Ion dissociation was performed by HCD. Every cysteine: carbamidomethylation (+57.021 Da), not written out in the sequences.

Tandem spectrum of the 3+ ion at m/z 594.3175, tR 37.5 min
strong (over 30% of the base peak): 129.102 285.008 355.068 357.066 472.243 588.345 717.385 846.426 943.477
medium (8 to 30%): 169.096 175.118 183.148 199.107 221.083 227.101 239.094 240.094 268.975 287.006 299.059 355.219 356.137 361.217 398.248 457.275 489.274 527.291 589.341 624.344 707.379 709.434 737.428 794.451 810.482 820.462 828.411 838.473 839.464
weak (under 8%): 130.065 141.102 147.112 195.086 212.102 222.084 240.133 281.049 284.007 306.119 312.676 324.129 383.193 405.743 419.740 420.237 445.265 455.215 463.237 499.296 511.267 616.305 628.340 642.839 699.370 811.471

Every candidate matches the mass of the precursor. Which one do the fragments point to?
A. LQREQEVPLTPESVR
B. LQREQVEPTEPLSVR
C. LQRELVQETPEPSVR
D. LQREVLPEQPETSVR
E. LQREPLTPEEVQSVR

E, i.e. LQREPLTPEEVQSVR.

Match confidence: 0.99
Assignments: 717.385 y6, 472.243 y8 2+, 943.477 y8, 588.345 y5, 846.426 y7, 227.101 int. EP, 820.462 b7-H2O, 489.274 y4, 199.107 int. TP, 737.428 b6, 838.473 b7, 527.291 b4, 361.217 y3, 709.434 a6, 175.118 y1, 624.344 b5, 810.482 a7, 828.411 y7-H2O, 398.248 b3, 463.237 y8-H2O 2+, 499.296 a4, 312.676 b5 2+, 699.370 y6-H2O, 419.740 b7 2+, 455.215 int. PEEV